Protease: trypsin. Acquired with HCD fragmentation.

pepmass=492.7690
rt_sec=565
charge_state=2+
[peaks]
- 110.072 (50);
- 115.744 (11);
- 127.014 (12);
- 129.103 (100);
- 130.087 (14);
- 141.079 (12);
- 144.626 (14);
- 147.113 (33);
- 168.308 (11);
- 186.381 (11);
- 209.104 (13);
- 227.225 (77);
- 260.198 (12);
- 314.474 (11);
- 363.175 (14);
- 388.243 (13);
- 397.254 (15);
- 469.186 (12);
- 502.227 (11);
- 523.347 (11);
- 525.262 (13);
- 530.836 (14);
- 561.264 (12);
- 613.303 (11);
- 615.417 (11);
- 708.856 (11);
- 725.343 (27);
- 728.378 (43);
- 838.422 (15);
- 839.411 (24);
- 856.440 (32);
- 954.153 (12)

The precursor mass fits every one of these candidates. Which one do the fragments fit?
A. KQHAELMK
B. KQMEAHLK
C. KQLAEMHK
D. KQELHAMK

The answer is B. In terms of matched b and y ions, the counts are 4 for A, 8 for B, 4 for C and 4 for D.

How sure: very high
Fragment ions: 147.113 y1; 260.198 y2; 397.254 y3; 728.378 y6; 856.440 y7; 725.343 b6; 363.175 b6(2+); 838.422 b7; 129.103 y1-H2O; 130.087 y1-NH3; 839.411 y7-NH3; 209.104 int. AH; 469.186 int. MEAH; 110.072 Imm-H